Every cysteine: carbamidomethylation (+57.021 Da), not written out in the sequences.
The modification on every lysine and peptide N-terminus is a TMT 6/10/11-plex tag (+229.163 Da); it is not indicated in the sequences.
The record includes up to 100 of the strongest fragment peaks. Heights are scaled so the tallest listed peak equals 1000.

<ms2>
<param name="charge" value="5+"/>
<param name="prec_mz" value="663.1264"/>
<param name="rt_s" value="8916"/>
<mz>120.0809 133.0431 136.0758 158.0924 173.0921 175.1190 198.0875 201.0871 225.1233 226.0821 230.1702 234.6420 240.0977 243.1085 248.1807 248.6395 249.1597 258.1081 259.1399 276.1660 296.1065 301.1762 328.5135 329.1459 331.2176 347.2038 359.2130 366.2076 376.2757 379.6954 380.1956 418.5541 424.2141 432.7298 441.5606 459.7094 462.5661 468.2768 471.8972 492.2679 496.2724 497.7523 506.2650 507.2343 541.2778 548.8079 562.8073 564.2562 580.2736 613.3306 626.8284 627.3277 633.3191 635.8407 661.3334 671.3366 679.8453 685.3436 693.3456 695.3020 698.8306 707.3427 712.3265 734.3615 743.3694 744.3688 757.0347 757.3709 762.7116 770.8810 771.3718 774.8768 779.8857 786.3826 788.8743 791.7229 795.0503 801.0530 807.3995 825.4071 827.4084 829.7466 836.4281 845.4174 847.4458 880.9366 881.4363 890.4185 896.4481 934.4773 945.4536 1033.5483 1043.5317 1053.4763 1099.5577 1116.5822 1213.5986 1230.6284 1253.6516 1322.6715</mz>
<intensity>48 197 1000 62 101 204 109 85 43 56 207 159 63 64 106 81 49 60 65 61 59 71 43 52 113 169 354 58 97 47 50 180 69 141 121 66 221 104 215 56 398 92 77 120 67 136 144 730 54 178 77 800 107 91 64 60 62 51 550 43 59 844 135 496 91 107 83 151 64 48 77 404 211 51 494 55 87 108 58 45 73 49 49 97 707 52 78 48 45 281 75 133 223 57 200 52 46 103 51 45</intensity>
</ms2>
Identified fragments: 120.08 is F immonium, 133.04 is C(cam) immonium, 136.08 is Y immonium, 158.09 is y1-NH3, 173.09 is int(AT), 175.12 is y1, 201.09 is int(AE), 230.17 is cleaved tag, 240.10 is int(EQ-H2O), 243.11 is int(QN), 248.64 is b2^2, 258.11 is int(EQ), 259.14 is y2-NH3, 276.17 is y2, 329.15 is int(AEQ), 331.22 is a1, 347.20 is y3, 359.21 is b1, 418.55 is b8^3, 424.21 is b5-NH3^2, 432.73 is b5^2, 468.28 is a2, 471.90 is b9^3, 496.27 is b2, 497.75 is b6-NH3^2, 506.27 is b6^2, 507.23 is y4, 562.81 is b7^2, 564.26 is y5, 627.33 is b8^2, 698.83 is b9-NH3^2, 707.34 is b9^2, 734.36 is y7, 788.87 is b10^2, 845.42 is b11^2, 847.45 is y8, 880.94 is b12^2, 881.44 is b12^2 isotope, 934.48 is y9, 945.45 is b13^2, 1033.55 is y10, 1116.58 is y11-CH4SO, 1230.63 is y12-CH4SO, 1253.65 is b8
Peptide matches:
* EHPDRFIECYIAEQNM(ox)VSIAVGCATR (confidence 0.90)
PTMs: oxidation on M16; Formula: C138[13C]4H224N39[15N]O45S3; Monoisotopic mass: 3310.5736 Da; Precursor mass error: +6.6 ppm; Backbone bonds with an ion: 20 of 25; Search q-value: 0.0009; From protein: Transketolase (TKT, P29401); Location: 354-379; Taxon: Homo sapiens; Order taken from the database: P3-R5, Q14-M16, A20-V21

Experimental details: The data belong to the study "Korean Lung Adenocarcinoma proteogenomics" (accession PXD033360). Sample origin: Homo sapiens. The sample: material: lung tissue; clinical group: never-smoker lung adenocarcinoma without EGFR or ALK alteration; extract: tryptic peptides, high-pH reversed-phase fraction, global proteome; fraction: 12. Protein digestion was performed with trypsin. Acquisition: HCD on Q Exactive.